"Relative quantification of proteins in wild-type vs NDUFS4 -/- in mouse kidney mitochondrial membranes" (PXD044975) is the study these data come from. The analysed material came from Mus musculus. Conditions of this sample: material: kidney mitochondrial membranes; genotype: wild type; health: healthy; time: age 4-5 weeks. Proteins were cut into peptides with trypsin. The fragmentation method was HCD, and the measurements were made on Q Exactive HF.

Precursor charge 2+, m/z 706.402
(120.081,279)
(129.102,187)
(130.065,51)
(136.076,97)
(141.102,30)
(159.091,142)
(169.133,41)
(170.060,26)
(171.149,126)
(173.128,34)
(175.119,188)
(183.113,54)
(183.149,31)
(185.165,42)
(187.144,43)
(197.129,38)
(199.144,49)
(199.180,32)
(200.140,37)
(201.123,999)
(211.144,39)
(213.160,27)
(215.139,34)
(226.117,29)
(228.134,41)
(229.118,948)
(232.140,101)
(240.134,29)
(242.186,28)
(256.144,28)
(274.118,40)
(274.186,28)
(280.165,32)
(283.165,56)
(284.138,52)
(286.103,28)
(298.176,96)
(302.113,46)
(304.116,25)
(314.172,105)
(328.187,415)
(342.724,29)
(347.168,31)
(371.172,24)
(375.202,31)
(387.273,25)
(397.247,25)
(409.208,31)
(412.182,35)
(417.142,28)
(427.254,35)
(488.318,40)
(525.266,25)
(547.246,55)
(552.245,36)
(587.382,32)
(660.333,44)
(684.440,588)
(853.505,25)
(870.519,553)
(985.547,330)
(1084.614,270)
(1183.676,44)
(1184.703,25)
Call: DLVVDWPVTLVR
Confidence: 99%
Not ruled out: none in contention
Modified residues: none | Formula: C66H106N16O18 | Share of listed intensity explained: 77% | From protein: NADH dehydrogenase [ubiquinone] 1 beta subcomplex subunit 10 (Ndufb10, Q9DCS9) | Specificity: one end was not made by the enzyme | Stretches of unproven order: D1-L2
Marked peaks:
159.091 → imm W
169.133 → PV-CO internal
171.149 → VV-CO internal
175.119 → y1
185.165 → LV-CO internal
187.144 → TL-CO internal
197.129 → PV internal
199.144 → VV internal
201.123 → a2
213.160 → LV internal
215.139 → TL internal
229.118 → b2
256.144 → WP-CO internal
274.118 → DW-CO internal
274.186 → y2
280.165 → PVT-H2O internal
284.138 → WP internal
298.176 → PVT internal
302.113 → DW internal
314.172 → VVD internal
328.187 → b3
342.724 → y6++
387.273 → y3
427.254 → b4
488.318 → y4
587.382 → y5
684.440 → y6
870.519 → y7
985.547 → y8
1084.614 → y9
1183.676 → y10